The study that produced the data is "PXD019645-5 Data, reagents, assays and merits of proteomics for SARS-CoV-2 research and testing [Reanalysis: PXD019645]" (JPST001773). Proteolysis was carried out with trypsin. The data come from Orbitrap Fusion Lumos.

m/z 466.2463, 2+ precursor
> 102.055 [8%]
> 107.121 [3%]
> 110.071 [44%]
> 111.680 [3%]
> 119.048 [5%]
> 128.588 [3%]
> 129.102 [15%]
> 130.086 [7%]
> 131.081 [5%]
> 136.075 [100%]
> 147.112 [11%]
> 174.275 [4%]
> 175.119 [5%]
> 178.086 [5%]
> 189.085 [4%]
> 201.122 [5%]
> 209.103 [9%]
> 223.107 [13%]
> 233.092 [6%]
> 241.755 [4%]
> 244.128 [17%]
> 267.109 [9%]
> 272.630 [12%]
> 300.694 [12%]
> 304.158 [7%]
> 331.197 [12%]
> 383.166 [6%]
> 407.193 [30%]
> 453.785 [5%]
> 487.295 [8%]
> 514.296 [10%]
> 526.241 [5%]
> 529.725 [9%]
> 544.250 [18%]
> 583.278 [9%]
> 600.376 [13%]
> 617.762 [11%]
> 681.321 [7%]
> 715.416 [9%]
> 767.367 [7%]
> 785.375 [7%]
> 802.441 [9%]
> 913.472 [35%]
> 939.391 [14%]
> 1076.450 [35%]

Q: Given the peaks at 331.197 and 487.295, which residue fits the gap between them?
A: The interval measures 156.098 and matches arginine (R), residue mass 156.101.

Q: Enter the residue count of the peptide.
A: Residues: 8.

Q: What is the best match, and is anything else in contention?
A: ESDIRPSK
Reliability: 99%

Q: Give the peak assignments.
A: 129.102 y1-H2O; 600.376 y5; 331.197 y3; 300.694 y5^2; 147.112 y1; 802.441 y7; 715.416 y6; 583.278 b5-H2O; 487.295 y4; 102.055 a1; 785.375 b7; 130.086 y1-NH3; 681.321 b6-NH3; 767.367 b7-H2O; 189.085 a2

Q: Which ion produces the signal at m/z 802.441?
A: The peak at m/z 802.441 belongs to y7, i.e. the last 7 residues (SDIRPSK), charge 1+.